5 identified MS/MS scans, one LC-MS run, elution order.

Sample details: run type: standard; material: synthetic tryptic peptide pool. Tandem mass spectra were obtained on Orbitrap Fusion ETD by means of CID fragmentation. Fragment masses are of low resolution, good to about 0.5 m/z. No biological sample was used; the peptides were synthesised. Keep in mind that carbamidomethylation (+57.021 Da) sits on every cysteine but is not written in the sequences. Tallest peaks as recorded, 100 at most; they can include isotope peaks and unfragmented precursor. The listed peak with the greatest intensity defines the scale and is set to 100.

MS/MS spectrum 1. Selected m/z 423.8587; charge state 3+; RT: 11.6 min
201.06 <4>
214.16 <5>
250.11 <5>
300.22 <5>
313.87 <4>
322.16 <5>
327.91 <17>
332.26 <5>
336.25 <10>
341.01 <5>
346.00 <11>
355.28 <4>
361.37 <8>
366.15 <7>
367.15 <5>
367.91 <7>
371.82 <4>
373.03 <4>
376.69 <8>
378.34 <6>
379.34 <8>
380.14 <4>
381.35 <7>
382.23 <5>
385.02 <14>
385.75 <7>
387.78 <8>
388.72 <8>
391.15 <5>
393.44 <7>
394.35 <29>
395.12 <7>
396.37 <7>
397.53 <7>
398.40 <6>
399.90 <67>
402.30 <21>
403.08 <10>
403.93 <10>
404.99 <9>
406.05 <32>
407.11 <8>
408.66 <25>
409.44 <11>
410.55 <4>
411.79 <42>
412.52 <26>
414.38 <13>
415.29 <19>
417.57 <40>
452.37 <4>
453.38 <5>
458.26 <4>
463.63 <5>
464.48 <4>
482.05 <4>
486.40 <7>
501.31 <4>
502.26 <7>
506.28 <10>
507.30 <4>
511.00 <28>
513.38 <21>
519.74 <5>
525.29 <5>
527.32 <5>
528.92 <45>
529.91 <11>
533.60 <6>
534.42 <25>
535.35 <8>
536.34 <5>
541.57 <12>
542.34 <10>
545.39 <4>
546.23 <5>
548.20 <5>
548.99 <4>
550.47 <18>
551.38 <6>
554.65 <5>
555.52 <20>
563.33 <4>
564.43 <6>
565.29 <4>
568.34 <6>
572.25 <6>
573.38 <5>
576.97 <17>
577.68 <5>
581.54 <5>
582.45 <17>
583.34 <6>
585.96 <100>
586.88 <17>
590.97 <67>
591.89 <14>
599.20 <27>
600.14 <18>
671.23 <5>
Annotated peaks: 250.11 (y2), 599.20 (y5), 399.90 (y7++), 528.92 (y9++), 585.96 (y10++), 214.16 (b2), 511.00 (b9++), 590.97 (b10++), 385.02 (b7++ or y10-H2O+++)
Best match: VNKEEAPHDCA
Reliability: 99%
Lower-ranked matches: none
Chemical formula: C51H80N16O20S | Theoretical neutral mass: 1268.5456 Da | Explained intensity: 29%

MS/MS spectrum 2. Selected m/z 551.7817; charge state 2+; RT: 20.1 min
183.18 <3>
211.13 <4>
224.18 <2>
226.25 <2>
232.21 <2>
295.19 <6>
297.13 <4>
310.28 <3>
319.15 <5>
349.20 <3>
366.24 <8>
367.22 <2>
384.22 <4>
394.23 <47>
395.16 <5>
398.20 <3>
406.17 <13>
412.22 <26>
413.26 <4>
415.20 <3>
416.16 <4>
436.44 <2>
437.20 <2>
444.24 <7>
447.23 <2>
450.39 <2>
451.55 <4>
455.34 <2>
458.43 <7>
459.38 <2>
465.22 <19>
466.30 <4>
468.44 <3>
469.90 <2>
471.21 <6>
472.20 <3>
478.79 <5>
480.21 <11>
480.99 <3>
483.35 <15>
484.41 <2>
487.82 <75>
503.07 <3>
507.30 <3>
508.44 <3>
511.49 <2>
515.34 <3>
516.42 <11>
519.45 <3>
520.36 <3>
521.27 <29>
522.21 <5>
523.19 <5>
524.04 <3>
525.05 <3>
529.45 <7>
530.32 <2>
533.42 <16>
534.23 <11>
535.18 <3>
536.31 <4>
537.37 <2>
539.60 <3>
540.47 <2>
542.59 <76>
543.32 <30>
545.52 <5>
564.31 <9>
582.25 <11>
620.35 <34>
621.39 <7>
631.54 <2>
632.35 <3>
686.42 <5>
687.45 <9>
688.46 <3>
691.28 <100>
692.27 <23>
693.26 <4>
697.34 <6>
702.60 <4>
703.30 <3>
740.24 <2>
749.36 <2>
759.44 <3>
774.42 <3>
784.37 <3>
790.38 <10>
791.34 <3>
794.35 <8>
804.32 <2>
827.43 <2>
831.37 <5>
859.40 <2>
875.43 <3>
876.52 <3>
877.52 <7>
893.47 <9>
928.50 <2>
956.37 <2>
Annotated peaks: 232.21 (y2), 319.15 (y3), 406.17 (y4), 521.27 (y5), 620.35 (y6), 691.28 (y7), 790.38 (y8), 877.52 (y9), 487.82 (y10++), 516.42 (y11++), 412.22 (b5), 483.35 (b6), 582.25 (b7), 697.34 (b8), 784.37 (b9), 928.50 (b11), 859.40 (y9-H2O), 295.19 (b4-H2O), 394.23 (b5-H2O), 465.22 (b6-H2O), 564.31 (b7-H2O), 384.22 (a5), 542.59 (precursor-H2O++), 395.16 (b5-H2O isotope), 413.26 (b5 isotope), 466.30 (b6-H2O isotope), 484.41 (b6 isotope), 522.21 (y5 isotope), 621.39 (y6 isotope), 692.27 (y7 isotope), 791.34 (y8 isotope)
Best match: AGPSVAVDSSGR
Reliability: 99%
Lower-ranked matches: none
Chemical formula: C44H75N15O18 | Theoretical neutral mass: 1101.5415 Da | Explained intensity: 65%

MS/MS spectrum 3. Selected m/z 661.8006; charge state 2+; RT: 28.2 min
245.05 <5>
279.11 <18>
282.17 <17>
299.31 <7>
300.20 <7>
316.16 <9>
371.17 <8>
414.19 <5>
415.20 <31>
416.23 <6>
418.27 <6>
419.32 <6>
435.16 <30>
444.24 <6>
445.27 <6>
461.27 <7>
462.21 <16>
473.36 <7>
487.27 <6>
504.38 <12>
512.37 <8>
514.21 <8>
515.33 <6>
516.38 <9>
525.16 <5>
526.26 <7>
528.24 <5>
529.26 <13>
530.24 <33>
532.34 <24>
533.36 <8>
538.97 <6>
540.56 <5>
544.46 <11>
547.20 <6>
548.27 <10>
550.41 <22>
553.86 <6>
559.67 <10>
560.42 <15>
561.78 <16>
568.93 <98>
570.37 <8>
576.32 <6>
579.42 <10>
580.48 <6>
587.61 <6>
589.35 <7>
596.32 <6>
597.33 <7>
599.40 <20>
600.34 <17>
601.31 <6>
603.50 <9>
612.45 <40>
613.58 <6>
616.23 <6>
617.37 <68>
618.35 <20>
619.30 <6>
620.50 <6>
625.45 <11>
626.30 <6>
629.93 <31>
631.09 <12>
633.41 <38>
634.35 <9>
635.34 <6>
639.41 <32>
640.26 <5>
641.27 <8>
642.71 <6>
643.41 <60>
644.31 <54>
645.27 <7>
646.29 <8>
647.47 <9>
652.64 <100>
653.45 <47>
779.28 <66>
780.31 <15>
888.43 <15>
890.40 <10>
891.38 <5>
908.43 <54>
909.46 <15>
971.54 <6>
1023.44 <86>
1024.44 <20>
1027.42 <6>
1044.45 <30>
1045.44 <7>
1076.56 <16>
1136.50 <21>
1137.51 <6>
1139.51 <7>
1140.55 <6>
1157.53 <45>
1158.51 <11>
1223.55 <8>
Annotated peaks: 279.11 (y2), 435.16 (y3), 779.28 (y6), 908.43 (y7), 1023.44 (y8), 1136.50 (y9), 568.93 (y9++), 1223.55 (y10), 612.45 (y10++), 300.20 (b3), 415.20 (b4), 888.43 (b8), 1044.45 (b9), 1157.53 (b10), 579.42 (b10++), 418.27 (y3-NH3), 532.34 (y4-H2O), 646.29 (y5-H2O), 890.40 (y7-H2O), 282.17 (b3-H2O), 526.26 (b5-H2O), 641.27 (b6-H2O), 1027.42 (b9-NH3), 1139.51 (b10-H2O), 652.64 (precursor-H2O++), 416.23 (b4 isotope), 533.36 (y4-H2O isotope), 780.31 (y6 isotope), 909.46 (y7 isotope), 1024.44 (y8 isotope), 1045.44 (b9 isotope), 1137.51 (y9 isotope), 1158.51 (b10 isotope)
Best match: VSLDEDNDRLM[+15.9949]
Reliability: 99%
Lower-ranked matches: none
Chemical formula: C52H87N15O23S | Theoretical neutral mass: 1321.5820 Da | Explained intensity: 49%

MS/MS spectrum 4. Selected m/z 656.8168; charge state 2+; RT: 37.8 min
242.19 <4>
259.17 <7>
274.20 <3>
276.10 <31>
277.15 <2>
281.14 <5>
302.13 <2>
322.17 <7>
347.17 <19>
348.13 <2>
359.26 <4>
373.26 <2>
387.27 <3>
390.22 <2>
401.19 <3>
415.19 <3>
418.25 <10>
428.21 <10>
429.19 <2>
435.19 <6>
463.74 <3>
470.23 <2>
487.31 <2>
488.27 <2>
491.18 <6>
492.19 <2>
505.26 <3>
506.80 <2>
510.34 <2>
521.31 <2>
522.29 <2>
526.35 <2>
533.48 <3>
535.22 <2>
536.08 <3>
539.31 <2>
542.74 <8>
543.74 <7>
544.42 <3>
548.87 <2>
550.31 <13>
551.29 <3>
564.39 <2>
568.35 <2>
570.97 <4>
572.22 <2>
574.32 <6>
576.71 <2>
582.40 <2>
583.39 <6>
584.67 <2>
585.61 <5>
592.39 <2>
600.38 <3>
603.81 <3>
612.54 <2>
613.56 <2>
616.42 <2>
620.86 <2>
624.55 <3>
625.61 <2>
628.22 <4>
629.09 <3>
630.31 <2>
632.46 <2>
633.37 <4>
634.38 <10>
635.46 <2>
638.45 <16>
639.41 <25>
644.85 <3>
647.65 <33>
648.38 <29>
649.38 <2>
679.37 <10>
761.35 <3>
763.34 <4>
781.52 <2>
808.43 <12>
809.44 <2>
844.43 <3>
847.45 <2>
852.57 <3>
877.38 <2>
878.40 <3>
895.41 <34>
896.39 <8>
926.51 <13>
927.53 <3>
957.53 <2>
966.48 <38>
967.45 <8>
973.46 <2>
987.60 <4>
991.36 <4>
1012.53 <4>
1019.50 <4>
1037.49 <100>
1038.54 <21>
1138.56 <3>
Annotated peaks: 322.17 (y2), 435.19 (y3), 550.31 (y4), 679.37 (y5), 808.43 (y6), 895.41 (y7), 966.48 (y8), 1037.49 (y9), 276.10 (b2), 347.17 (b3), 418.25 (b4), 505.26 (b5), 634.38 (b6), 763.34 (b7), 991.36 (b9), 1138.56 (b10), 1019.50 (y9-H2O), 259.17 (b2-NH3), 401.19 (b4-NH3), 973.46 (b9-H2O), 647.65 (precursor-H2O++), 551.29 (y4 isotope), 635.46 (b6 isotope), 809.44 (y6 isotope), 896.39 (y7 isotope), 967.45 (y8 isotope), 1038.54 (y9 isotope)
Best match: FQAASEEDIFR
Reliability: 99%
Lower-ranked matches: none
Chemical formula: C58H85N15O20 | Theoretical neutral mass: 1311.6095 Da | Explained intensity: 58%

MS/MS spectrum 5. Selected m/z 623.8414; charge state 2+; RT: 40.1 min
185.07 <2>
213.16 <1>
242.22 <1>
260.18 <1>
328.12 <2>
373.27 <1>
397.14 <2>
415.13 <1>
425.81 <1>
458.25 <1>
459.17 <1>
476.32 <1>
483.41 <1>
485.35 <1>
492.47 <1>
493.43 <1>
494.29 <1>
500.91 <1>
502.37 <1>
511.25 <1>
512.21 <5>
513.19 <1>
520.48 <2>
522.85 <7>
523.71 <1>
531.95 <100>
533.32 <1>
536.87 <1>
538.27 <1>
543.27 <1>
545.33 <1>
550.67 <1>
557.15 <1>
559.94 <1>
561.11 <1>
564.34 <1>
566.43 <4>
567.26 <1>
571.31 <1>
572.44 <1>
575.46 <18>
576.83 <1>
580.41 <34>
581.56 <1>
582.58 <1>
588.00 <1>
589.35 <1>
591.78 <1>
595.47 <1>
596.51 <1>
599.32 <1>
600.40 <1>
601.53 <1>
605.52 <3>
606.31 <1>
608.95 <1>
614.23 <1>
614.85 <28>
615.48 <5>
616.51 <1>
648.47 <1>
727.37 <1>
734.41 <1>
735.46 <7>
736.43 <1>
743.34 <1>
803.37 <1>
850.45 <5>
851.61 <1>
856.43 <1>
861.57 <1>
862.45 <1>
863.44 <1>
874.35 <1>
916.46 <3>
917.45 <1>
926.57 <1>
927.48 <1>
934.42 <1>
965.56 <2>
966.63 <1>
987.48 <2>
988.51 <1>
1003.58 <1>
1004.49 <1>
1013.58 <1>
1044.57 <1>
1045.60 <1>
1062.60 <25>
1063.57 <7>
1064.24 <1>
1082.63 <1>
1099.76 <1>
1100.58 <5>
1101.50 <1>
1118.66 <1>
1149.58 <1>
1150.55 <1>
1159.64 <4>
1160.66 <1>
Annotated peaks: 520.48 (y4), 735.46 (y6), 850.45 (y7), 965.56 (y8), 1062.60 (y9), 531.95 (y9++), 575.46 (y10++), 185.07 (b2), 512.21 (b5), 1100.58 (b10), 522.85 (y9-H2O++), 566.43 (y10-H2O++), 614.85 (precursor-H2O++), 513.19 (b5 isotope), 736.43 (y6 isotope), 851.61 (y7 isotope), 966.63 (y8 isotope), 1063.57 (y9 isotope), 1101.50 (b10 isotope)
Best match: PSPDDSKFLLK
Reliability: 99%
Lower-ranked matches: none
Chemical formula: C57H91N13O18 | Theoretical neutral mass: 1245.6605 Da | Explained intensity: 67%